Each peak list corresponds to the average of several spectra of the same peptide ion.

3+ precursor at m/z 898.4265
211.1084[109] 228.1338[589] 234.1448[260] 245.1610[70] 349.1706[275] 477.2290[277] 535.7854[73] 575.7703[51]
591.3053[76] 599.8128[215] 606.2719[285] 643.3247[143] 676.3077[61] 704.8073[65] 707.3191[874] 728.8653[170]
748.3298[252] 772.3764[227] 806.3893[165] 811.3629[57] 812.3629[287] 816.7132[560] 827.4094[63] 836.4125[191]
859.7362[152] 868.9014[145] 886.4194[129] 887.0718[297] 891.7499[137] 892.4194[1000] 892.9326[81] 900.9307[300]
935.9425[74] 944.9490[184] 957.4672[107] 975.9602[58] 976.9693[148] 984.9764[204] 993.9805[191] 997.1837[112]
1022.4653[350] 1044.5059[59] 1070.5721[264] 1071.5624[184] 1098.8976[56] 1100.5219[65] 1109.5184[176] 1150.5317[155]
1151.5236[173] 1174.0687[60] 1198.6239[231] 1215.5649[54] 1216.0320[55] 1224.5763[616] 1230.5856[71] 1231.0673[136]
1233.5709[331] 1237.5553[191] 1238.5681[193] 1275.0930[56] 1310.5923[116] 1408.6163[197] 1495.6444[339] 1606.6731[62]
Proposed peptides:
* VQW[Oxidation]KVDNALQSGNSQESVTEQDSK 0.99
Modifications: oxidation on W3
Molecular formula: C111H177N33O45
Calculated mass: 2692.2576 Da
Stretches of unproven order: V1-Q2, W3-A8, S23-K24
Annotation:
  211.11 b(2)-NH3
  228.13 b(2)
  234.14 y(2)
  349.17 y(3)
  477.23 y(4)
  535.79 b(9)²⁺
  575.77 y(10)²⁺
  591.31 b(10)-NH3²⁺
  599.81 b(10)²⁺
  606.27 y(5)
  643.32 b(11)²⁺
  676.31 y(12)²⁺
  704.81 y(13)²⁺
  707.32 y(6)
  728.87 b(13)²⁺
  748.33 y(14)²⁺
  806.39 y(7)
  812.36 y(15)²⁺
  827.41 b(15)-H2O²⁺
  836.41 b(15)²⁺
  868.90 y(16)²⁺
  892.42 p-H2O³⁺
  900.93 b(16)²⁺
  935.94 b(17)-NH3²⁺
  957.47 b(8)
  984.98 b(18)-H2O²⁺
  993.98 b(18)²⁺
  1022.47 y(9)
  1044.51 b(19)²⁺
  1070.57 b(9)
  1071.56 b(9) isotope
  1100.52 b(20)-NH3²⁺
  1150.53 y(10)
  1151.52 y(10) isotope
  1198.62 b(10)
  1224.58 y(22)-H2O²⁺
  1230.59 b(22)²⁺
  1231.07 b(22)²⁺ isotope
  1233.57 y(22)²⁺
  1237.56 y(11)
  1238.57 y(11) isotope
  1408.62 y(13)
  1495.64 y(14)
  1606.67 y(15)-NH3

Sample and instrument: The spectra were recorded with HCD fragmentation.